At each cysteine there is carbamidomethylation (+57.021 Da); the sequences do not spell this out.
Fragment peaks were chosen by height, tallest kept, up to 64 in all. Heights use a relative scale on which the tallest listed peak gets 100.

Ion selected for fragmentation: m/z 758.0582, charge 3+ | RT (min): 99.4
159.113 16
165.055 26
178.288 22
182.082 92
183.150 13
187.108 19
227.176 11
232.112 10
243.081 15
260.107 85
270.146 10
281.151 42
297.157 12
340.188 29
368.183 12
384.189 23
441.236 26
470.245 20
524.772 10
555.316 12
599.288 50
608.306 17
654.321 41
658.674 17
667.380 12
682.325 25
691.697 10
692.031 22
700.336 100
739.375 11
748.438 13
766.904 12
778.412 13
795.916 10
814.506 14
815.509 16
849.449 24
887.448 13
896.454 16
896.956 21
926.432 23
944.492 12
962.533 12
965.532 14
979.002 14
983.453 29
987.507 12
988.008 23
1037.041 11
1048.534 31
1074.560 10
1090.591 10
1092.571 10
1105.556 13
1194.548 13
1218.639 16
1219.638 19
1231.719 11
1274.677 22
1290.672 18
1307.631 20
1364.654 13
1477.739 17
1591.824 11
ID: VCPIETPEGPNIGLINSLSVY
Confidence: 99%
Mods: only the fixed ones
Precursor error: +3.1 ppm
Intensity explained: 51%
Backbone bonds with an ion: 13 of 20
From protein: DNA-directed RNA polymerase subunit beta (rpoB, P0A8V4)
Protein's organism: Escherichia coli
Residues the ladder does not order: V1-C2, P3-I4, P7-E8, P10-N11, I15-L18
Ion assignments:
159.113 → internal SV-28
182.082 → y(1)
187.108 → internal SV
227.176 → internal LI
232.112 → a(2)
260.107 → b(2)
281.151 → y(2)
340.188 → internal PIE
368.183 → y(3)
441.236 → internal PIET
470.245 → b(4)
599.288 → b(5)
608.306 → internal PEGPNI
682.325 → b(6)-18
700.336 → b(6)
926.432 → b(8)
965.532 → y(9)
983.453 → b(9)
1194.548 → b(11)
1307.631 → b(12)
1364.654 → b(13)
1477.739 → b(14)

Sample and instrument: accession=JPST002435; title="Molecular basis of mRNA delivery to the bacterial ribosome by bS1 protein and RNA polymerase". Derived from Escherichia coli. The sample: fraction: peptide SEC fraction 8. Peptides were produced with trypsin as the protease. Instrument used: Orbitrap Fusion Lumos. Fragmentation used: HCD.